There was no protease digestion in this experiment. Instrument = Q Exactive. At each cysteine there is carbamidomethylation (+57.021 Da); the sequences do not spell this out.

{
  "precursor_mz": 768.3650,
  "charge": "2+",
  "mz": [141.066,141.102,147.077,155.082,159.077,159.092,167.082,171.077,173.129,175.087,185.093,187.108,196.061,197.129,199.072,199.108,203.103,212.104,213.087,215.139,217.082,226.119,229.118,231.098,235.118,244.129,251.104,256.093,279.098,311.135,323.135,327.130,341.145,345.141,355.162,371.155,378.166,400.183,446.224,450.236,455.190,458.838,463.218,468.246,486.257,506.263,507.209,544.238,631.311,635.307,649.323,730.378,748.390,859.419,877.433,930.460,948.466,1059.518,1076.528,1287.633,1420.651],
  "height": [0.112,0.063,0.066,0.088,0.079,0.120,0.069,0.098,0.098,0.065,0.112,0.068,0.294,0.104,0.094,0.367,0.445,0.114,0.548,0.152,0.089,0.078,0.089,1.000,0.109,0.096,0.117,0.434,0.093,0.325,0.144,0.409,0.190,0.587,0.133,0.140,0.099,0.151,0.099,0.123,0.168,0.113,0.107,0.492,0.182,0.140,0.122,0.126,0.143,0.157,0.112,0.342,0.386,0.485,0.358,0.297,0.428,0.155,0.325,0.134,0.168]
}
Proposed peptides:
1. EIKDYVEAQAGTDP (prob. 99%)
Mods: none | Calculated mass: 1534.7151 Da | Precursor error: +0.2 ppm | Bond coverage: 8 of 13 | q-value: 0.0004 | From protein: Guanine nucleotide-binding protein G(I)/G(S)/G(O) subunit gamma-T2 (Gngt2, Q61017) | Observed mass: 1534.715 Da | Order not fixed by the main ion series: E1-D4, A10-T12
Fragment assignments:
- 231.098: y2
- 486.257: b4
- 649.323: b5
- 748.390: b6
- 877.433: b7
- 948.466: b8
- 1076.528: b9
- 1420.651: b13
- 213.087: y2-H2O
- 371.155: y4-H2O
- 468.246: b4-H2O
- 631.311: b5-H2O
- 730.378: b6-H2O
- 859.419: b7-H2O
- 930.460: b8-H2O
- 1287.633: b12-H2O
- 215.139: a2
- 141.066: int GT-H2O
- 159.077: int GT
- 199.072: int TD-H2O
- 217.082: int TD
- 229.118: int VE
- 244.129: int KD
- 251.104: int DY-CO
- 279.098: int DY
- 345.141: int AGTD
- 378.166: int DYV
- 400.183: int EAQA
- 463.218: int YVEA
- 506.263: int KDYV
- 507.209: int DYVE